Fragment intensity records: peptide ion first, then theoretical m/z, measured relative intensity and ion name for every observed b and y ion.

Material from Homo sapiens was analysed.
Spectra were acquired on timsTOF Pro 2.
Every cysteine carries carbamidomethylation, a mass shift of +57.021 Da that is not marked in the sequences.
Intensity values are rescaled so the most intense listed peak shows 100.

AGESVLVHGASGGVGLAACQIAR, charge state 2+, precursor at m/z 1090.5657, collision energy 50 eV
444.209	38	b5
557.293	100	b6
647.329	13	y5
656.361	62	b7
718.366	38	y6
789.404	42	y7
793.420	42	b8
850.442	37	b9
921.479	30	b10
959.509	44	y9
1058.578	6	y10
1115.599	6	y11
1221.622	41	b14
1259.652	35	y13
1387.711	42	y15
1524.770	23	y16
1623.838	33	y17

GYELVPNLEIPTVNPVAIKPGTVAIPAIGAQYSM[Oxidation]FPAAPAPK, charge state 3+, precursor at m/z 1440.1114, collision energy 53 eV
350.135	34	b3
463.219	34	b4
554.330	64	y6
562.287	100	b5
798.451	27	y8
866.940	36	y17²⁺
886.467	25	b8
1101.612	27	b21²⁺
1128.594	36	b10
1256.685	12	y25²⁺
1341.738	22	y27²⁺
1547.344	56	y31²⁺
1564.783	12	y15

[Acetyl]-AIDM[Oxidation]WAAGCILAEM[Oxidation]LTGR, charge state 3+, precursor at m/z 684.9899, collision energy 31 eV
510.281	100	y9²⁺
793.387	53	y7
817.355	65	b7
906.471	30	y8
1019.555	17	y9
1034.407	74	b9
1147.491	30	b10
1260.575	43	b11